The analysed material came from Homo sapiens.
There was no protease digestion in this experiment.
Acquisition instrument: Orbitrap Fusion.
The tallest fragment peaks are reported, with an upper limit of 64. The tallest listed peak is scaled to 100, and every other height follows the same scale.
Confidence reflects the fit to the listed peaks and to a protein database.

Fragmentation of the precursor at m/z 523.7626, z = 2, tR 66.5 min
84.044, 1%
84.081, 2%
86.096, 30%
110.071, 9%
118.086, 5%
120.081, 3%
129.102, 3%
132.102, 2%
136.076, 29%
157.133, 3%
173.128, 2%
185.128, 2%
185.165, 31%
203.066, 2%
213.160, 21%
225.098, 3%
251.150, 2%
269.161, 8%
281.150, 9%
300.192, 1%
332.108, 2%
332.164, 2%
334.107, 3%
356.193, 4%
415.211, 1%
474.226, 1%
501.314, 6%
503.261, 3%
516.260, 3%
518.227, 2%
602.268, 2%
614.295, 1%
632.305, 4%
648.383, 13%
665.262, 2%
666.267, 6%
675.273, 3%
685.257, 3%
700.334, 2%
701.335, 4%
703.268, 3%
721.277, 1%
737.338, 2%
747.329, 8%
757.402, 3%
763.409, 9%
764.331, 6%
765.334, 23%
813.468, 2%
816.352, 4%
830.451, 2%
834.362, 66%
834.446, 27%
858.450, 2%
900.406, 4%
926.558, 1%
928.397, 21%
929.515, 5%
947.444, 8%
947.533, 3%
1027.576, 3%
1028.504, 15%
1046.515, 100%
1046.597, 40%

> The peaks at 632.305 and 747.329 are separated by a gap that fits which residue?
Between the peaks lies a gap of 115.024, matching aspartate (D), for which the residue mass is 115.027.

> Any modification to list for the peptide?
None to report.

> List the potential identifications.
VLSDEFSHL
ID confidence: 0.99
Competing matches: none

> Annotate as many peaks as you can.
imm(E-H2O)	84.04
imm(L/I)	86.10
imm(H)	110.07
imm(F)	120.08
y1	132.10
a2	185.17
b2	213.16
y2-H2O	251.15
y2	269.16
b3	300.19
int. SDE	332.11
y3	356.19
y8(2+)	474.23
y4	503.26
y5-H2O	614.30
y5	632.31
y6	747.33
y7-H2O	816.35
y7	834.36
y8	947.44
precursor	1046.52
Probable second peptide in the scan: VLADFGARVV (2+, m/z 523.80): y1 118.09, y5 501.31, y6 648.38, y7 763.41, b8 830.45, y8 834.45, b9 929.52, y9 947.53